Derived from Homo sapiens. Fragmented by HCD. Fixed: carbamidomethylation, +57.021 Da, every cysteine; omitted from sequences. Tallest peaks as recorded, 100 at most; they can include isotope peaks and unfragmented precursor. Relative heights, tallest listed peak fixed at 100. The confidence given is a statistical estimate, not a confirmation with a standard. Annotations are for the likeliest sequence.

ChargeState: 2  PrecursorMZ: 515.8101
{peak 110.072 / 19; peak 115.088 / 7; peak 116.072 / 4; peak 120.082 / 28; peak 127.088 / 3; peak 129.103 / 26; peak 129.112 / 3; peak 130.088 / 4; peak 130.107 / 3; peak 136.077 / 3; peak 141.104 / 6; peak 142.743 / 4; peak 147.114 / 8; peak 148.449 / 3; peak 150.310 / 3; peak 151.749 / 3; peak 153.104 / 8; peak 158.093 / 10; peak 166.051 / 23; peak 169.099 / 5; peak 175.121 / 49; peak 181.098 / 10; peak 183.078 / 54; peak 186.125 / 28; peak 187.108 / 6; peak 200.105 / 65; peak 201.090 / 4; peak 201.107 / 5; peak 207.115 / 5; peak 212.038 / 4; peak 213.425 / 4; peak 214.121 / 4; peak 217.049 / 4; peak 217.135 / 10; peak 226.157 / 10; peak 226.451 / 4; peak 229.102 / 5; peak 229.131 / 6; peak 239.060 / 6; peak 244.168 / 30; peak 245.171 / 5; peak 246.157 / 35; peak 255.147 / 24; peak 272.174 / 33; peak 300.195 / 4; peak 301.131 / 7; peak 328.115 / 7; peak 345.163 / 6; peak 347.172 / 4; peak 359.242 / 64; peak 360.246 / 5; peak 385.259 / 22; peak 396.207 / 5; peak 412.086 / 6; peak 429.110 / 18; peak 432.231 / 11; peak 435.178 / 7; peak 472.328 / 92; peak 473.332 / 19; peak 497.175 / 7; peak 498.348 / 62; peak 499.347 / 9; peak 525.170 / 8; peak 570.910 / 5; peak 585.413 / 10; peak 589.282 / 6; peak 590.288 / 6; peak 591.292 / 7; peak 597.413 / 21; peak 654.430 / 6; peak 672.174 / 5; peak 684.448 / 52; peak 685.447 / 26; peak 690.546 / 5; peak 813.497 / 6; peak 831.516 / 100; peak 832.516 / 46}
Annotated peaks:
175.121	y1
272.174	y2
385.259	y3
498.348	y4
597.413	y5
684.448	y6
831.516	y7
200.105	b2
347.172	b3
158.093	y1-NH3
255.147	y2-NH3
183.078	b2-NH3
169.099	internal-SV-H2O
187.108	internal-SV
300.195	internal-SVL
120.082	imm(F)
201.107	b2 iso1
499.347	y4 iso1
685.447	y6 iso1
832.516	y7 iso1
Rank 1: AQFSVLLPR (prob. 99%)
Modifications: none
Formula: C48H79N13O12
Intensity explained: 50%
Cleavages seen: 7 of 8
Observed mass: 1029.606 Da
Stretches of unproven order: A1-Q2